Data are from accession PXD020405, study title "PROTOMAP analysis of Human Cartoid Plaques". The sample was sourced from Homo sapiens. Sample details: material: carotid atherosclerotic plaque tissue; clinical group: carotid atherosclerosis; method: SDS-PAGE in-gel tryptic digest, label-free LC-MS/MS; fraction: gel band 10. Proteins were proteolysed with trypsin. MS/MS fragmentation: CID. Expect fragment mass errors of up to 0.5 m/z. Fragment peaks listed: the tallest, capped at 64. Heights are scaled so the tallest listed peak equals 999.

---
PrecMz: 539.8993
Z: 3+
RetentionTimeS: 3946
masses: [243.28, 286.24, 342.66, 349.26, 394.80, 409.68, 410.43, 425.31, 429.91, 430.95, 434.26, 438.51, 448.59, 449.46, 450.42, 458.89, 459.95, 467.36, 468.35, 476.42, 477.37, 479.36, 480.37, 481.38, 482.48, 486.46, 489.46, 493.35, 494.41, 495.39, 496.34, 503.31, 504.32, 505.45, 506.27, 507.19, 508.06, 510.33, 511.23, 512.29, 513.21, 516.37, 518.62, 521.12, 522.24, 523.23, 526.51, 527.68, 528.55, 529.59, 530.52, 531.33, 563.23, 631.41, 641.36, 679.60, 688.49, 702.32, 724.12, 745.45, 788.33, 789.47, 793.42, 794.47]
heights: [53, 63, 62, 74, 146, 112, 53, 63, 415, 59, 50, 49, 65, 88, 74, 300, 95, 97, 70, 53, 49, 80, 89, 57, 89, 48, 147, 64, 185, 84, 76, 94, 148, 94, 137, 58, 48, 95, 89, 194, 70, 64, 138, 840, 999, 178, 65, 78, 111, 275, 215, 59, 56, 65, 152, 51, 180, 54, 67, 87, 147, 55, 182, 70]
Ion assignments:
y2	349.26
y3	512.29
y4	641.36
y5	788.33
y5++	394.80
y6++	458.89
y7++	494.41
y11++	688.49
b2	243.28
b6	631.41
b7	702.32
b9++	489.46
b9-H2O++	480.37
y3 isotope	513.21
y5 isotope	789.47
Best candidate: LESDVSAQM(+15.99)EYC(+71.04)R
Chance of being right: 0.70
Alternative assignments: another sequence or form, 0.30